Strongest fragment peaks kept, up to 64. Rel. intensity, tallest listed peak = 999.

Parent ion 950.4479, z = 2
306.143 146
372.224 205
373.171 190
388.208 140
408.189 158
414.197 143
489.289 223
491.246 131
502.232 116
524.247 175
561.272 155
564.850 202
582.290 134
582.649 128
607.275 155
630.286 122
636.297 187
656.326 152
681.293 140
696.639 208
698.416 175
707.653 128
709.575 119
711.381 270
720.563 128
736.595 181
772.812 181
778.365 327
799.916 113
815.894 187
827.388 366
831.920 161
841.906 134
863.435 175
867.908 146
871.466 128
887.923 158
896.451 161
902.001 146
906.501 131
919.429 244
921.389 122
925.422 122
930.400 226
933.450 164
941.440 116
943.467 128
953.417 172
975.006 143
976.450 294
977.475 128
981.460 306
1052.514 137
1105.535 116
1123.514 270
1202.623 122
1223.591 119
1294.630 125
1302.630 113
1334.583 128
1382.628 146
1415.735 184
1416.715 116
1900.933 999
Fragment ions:
* 827.388 = b(16)++
* 981.460 = b(10)+
* 976.450 = y(9)+
* 1123.514 = y(10)+
* 919.429 = y(8)+
* 373.171 = int. ASVD
* 607.275 = b(6)+
* 306.143 = b(3)+
* 867.908 = b(17)-H2O++
* 1052.514 = b(11)+
* 502.232 = b(5)-H2O+
* 941.440 = precursor-H2O++
* 1105.535 = b(12)-H2O+
Suggested sequence: FASVDSGLFGAAVDRC(cam)VE (probable)
Molecular formula: C82H126N22O28S; Theoretical neutral mass: 1898.8833 Da; Precursor error: -1.1 ppm; Intensity explained: 23%; Backbone bonds with an ion: 7 of 17; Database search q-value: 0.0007; Protein's organism: Caulobacter vibrioides; Specificity: one end was not made by the enzyme

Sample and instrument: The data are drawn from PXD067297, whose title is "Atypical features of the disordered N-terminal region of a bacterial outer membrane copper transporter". Organism: Caulobacter vibrioides NA1000. Experimental condition: strain: NA1000; medium: PYE. Digestion of the proteins employed trypsin. Tandem mass spectra were obtained on timsTOF Pro.